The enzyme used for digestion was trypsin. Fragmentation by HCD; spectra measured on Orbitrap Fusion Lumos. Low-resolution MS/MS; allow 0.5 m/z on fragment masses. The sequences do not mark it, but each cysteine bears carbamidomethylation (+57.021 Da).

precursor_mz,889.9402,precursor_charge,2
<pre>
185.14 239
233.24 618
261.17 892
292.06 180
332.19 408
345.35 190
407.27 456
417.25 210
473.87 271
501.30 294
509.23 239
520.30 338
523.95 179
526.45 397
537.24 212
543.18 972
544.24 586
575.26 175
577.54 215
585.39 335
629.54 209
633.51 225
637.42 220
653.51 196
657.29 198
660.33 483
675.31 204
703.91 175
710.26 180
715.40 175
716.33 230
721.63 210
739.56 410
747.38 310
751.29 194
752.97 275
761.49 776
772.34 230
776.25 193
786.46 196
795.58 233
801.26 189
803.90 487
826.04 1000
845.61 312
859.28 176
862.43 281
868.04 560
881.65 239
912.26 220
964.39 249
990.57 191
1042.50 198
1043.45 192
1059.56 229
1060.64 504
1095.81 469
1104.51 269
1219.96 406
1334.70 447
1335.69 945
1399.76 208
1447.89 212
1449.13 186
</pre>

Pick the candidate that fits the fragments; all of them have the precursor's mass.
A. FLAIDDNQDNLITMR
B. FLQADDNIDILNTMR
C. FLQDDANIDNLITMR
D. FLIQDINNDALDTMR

It is A, FLAIDDNQDNLITMR. Matched b and y ion counts: 13 for A, 7 for B, 7 for C and 2 for D.

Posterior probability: 0.99
Fragment ions:
407.27 y3
520.30 y4
633.51 y5
747.38 y6
862.43 y7
990.57 y8
1104.51 y9
1334.70 y11
261.17 b2
332.19 b3
675.31 b6
657.29 b6-H2O
772.34 b7-NH3
233.24 a2
417.25 a4